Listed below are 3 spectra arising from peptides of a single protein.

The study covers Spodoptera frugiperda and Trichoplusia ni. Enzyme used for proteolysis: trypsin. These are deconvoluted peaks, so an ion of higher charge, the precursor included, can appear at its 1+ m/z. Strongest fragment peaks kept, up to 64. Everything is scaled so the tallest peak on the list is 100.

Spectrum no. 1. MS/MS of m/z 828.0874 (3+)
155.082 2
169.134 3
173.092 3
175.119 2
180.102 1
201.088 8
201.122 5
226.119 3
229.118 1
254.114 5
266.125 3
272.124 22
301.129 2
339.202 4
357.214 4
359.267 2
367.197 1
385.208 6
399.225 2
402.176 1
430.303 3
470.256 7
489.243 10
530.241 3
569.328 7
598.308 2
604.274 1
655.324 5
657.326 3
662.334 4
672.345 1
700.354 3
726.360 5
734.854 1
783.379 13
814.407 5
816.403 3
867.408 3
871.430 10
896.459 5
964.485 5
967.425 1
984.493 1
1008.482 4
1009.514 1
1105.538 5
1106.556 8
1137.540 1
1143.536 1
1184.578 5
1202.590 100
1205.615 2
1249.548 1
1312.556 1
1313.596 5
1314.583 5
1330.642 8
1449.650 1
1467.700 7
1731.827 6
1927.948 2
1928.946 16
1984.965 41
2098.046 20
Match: EAALLGPVTYHQPPHGPLDNAER
Assignment confidence: 0.99
Matched peaks: 175.119 y_1 +R | 489.243 y_4 +NAE | 604.274 y_5 +D | 814.407 y_7 +PL | 871.430 y_8 +G | 1008.482 y_9 +H | 1105.538 y_10 +P | 1202.590 y_11 +P | 1330.642 y_12 +Q | 1467.700 y_13 +H | 1731.827 y_15 +TY | 1927.948 y_17 +PV | 964.485 y_17²⁺ | 1984.965 y_18 +G | 2098.046 y_19 +L | 201.088 b_2 +EA | 272.124 b_3 +A | 385.208 b_4 +L | 1184.578 y_11-H2O | 657.326 y_12-NH3²⁺ | 254.114 b_3-H2O | 367.197 b_4-H2O | 173.092 a_2 | 357.214 a_4 | 155.082 internal GP | 201.122 internal VT | 226.119 internal QP | 229.118 internal LD | 266.125 internal HQ | 301.129 internal YH | 402.176 internal TYH | 726.360 internal PVTYHQ

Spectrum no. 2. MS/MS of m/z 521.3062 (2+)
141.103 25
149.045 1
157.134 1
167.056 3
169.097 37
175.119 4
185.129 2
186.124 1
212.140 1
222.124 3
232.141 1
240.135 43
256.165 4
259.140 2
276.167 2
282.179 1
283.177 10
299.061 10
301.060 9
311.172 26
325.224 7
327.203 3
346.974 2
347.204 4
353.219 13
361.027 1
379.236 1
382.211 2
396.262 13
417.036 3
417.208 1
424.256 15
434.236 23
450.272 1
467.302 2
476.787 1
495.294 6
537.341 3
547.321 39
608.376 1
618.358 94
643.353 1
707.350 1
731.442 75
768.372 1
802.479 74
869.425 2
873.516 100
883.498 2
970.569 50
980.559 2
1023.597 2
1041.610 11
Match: APAALALSATR
Assignment confidence: 0.99
Matched peaks: 175.119 y_1 +R | 276.167 y_2 +T | 347.204 y_3 +A | 434.236 y_4 +S | 547.321 y_5 +L | 618.358 y_6 +A | 731.442 y_7 +L | 802.479 y_8 +A | 873.516 y_9 +A | 970.569 y_10 +P | 169.097 b_2 +AP | 240.135 b_3 +A | 311.172 b_4 +A | 424.256 b_5 +L | 495.294 b_6 +A | 608.376 b_7 +L | 259.140 y_2-NH3 | 417.208 y_4-NH3 | 476.787 y_10-H2O²⁺ | 222.124 b_3-H2O | 141.103 a_2 | 212.140 a_3 | 283.177 a_4 | 396.262 a_5 | 1041.610 prec | 157.134 internal AL-CO | 185.129 internal AL | 256.165 internal AAL | 327.203 internal AALA | 353.219 internal PAAL | 537.341 internal PAALAL

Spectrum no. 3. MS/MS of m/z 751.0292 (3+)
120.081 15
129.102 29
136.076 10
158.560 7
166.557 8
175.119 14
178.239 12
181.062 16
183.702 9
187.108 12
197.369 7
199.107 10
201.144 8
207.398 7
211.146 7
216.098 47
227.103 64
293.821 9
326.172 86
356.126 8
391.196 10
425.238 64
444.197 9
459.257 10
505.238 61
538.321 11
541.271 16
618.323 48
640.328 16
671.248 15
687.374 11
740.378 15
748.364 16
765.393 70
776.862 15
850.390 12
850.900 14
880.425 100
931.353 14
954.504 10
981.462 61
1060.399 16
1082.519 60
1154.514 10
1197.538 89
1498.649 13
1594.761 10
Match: SQPEVVLSDVDTTDFLNSER
Assignment confidence: 0.99
Matched peaks: 175.119 y_1 +R | 391.196 y_3 +SE | 505.238 y_4 +N | 618.323 y_5 +L | 765.393 y_6 +F | 880.425 y_7 +D | 981.462 y_8 +T | 1082.519 y_9 +T | 1197.538 y_10 +D | 1498.649 y_13 +SDV | 216.098 b_2 +SQ | 541.271 b_5 +PEV | 640.328 b_6 +V | 748.364 y_6-NH3 | 199.107 internal PE-CO | 227.103 internal PE | 326.172 internal PEV | 425.238 internal PEVV | 120.081 imm. F

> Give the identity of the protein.
Protein hu-li tai shao isoform X1 (LOC113496708, A0A7E5VTZ6, Trichoplusia ni).

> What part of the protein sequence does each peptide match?
APAALALSATR (215-225), EAALLGPVTYHQPPHGPLDNAER (234-256), SQPEVVLSDVDTTDFLNSER (634-653).

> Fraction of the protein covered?
That is 54 of 810 residues, so 7%.